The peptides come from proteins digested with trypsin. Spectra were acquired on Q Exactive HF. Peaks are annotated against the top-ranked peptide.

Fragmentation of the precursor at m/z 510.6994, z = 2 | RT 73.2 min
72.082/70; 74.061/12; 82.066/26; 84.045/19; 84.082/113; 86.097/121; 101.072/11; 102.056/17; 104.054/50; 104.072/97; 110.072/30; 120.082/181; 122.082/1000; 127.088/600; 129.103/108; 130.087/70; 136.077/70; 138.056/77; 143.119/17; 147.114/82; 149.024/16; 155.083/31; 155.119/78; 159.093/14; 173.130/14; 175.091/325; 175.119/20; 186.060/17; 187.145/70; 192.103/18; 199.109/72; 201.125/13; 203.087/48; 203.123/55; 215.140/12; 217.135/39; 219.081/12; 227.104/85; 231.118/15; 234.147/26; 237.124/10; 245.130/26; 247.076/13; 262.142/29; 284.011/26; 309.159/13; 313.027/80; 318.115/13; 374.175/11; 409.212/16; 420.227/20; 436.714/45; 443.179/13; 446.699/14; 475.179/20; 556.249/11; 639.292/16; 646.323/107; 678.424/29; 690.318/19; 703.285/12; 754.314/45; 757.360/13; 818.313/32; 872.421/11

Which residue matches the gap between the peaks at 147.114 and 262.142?
Taking the difference yields 115.028, in agreement with aspartate (D), residue mass 115.027.

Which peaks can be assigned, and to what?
{"147.11": "y1+", "262.14": "y2+", "409.21": "y3+", "556.25": "y4+", "703.29": "y5+", "818.31": "y6+", "475.18": "y7++", "203.09": "b2+", "318.12": "b3+", "129.10": "y1-H2O+", "130.09": "y1-NH3+", "754.31": "y6-CH4SO+", "443.18": "y7-CH4SO++", "175.09": "a2+", "84.08": "immonium K-NH3", "104.05": "immonium M", "120.08": "immonium F"}

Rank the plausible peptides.
AMDM[Oxidation]M[Oxidation]FDK, very strong, 99%

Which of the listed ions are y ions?
y1, y2, y3, y4, y5, y6 and y7.

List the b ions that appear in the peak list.
b2 and b3.